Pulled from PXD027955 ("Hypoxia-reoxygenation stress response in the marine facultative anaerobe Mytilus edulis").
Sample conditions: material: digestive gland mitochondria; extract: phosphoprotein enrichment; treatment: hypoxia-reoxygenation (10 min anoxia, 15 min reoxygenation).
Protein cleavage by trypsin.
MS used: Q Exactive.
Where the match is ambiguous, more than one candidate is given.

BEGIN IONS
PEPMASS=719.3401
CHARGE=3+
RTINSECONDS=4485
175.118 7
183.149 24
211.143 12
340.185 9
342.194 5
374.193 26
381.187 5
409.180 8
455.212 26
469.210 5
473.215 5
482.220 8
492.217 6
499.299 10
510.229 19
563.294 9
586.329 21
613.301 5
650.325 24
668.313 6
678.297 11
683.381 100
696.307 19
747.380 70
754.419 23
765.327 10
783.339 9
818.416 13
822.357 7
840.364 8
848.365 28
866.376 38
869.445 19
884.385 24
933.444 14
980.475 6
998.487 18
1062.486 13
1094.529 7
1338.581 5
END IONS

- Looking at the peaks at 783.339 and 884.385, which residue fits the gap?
  A residue mass of 101.048, that of threonine (T), matches the observed gap of 101.046.

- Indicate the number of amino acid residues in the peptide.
  Residues: 20.

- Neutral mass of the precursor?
  2154.998 Da [(m/z − 1.00728) × 3].

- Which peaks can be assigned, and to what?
  175.118,y1
563.294,y5
650.325,y6
747.380,y7
374.193,y7^2
818.416,y8
933.444,y9
1062.486,y10
409.180,b4
510.229,b5
696.307,b6
783.339,b7
884.385,b8
1094.529,b10
1338.581,b12
499.299,y5-64
586.329,y6-64
683.381,y7-64
342.194,y7-64^2
754.419,y8-64
869.445,y9-64
998.487,y10-64
492.217,b5-18
678.297,b6-18
765.327,b7-18
866.376,b8-18
482.220,b9-18^2
381.187,a4
668.313,a6
183.149,PI-28 internal
211.143,PI internal
340.185,PIE internal
455.212,PIED internal

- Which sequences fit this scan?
  AEAHTWSTPIEDAPSGM[+15.9949]LAR, 99%

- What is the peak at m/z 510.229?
  m/z 510.229 corresponds to b5, i.e. the first 5 residues (AEAHT), charge 1+.